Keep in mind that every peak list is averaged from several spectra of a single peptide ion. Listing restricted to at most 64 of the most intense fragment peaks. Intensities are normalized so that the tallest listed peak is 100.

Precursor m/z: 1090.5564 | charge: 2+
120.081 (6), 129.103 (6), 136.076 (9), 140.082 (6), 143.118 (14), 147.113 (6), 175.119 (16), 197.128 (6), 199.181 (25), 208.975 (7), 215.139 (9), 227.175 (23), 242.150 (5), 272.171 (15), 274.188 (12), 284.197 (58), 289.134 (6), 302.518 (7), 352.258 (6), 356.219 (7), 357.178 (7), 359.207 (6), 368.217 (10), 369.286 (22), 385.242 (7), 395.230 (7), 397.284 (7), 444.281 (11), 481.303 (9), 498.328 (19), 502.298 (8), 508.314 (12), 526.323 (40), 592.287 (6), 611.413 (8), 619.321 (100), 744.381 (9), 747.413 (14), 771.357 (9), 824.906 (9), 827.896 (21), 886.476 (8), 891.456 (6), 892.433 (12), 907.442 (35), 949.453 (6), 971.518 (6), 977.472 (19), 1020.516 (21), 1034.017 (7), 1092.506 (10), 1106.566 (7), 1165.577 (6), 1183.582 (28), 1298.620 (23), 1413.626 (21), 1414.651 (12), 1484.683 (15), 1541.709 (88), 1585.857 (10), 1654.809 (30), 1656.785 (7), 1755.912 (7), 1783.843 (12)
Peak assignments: 136.076: Y immonium | 175.119: y1 | 199.181: a2 | 227.175: b2 | 242.150: int IGA | 272.171: y2 | 284.197: b3 | 289.134: int C(cam)K | 356.219: int LEI | 357.178: int IGAD | 359.207: y3 | 369.286: a4 | 397.284: b4 | 498.328: a5 | 508.314: b5-H2O | 526.323: b5 | 619.321: y5 | 747.413: y6 | 771.357: y13++ | 827.896: y14++ | 892.433: y15++ | 907.442: y7 | 977.472: y17++ | 1020.516: y8 | 1034.017: y18++ | 1165.577: y9-H2O | 1183.582: y9 | 1298.620: y10 | 1413.626: y11 | 1414.651: y11 13C | 1484.683: y12 | 1541.709: y13 | 1654.809: y14 | 1783.843: y15
Ranking:
#1 LLGLEIGADDYIC(cam)KPYSPR: 0.99
Elemental formula: C98H154N24O30S
Theoretical neutral mass: 2179.0983 Da
Bonds covered: 17 of 18
Taxon: Escherichia coli

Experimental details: The sample was prepared from Escherichia coli. Fragmentation mode: HCD.